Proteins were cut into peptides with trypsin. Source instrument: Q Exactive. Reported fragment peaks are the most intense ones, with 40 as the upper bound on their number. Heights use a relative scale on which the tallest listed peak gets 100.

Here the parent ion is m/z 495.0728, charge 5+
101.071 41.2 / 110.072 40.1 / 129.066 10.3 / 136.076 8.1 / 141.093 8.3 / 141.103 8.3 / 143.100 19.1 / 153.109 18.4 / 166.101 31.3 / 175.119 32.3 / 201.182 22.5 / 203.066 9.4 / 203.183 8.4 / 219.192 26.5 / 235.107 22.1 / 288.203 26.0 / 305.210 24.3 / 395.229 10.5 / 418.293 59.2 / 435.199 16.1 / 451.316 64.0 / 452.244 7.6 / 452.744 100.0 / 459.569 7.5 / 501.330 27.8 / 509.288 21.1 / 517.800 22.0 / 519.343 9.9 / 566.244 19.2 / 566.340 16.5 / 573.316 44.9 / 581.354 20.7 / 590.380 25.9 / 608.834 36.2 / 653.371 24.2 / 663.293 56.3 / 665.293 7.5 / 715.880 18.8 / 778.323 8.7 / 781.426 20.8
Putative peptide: [iTRAQ8plex]-LYHADLQAVDFIGASDK[iTRAQ8plex] (prob. 99%)
Mods: an iTRAQ 8-plex tag on the N-terminus and an iTRAQ 8-plex tag on K17; Precursor mass error: -1.7 ppm; Matched intensity: 57%; Bonds covered: 12 of 16; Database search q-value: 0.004; Measured neutral mass: 2470.328 Da
Peaks accounted for: 451.316 -> y1, 566.340 -> y2, 653.371 -> y3, 781.426 -> y5, 418.293 -> b1, 581.354 -> b2, 395.229 -> b4 2+, 452.744 -> b5 2+, 509.288 -> b6 2+, 573.316 -> b7 2+, 608.834 -> b8 2+, 715.880 -> b10 2+, 129.066 -> internal-GA, 203.066 -> internal-SD, 101.071 -> imm Q, 110.072 -> imm H, 136.076 -> imm Y, 305.210 -> intact tag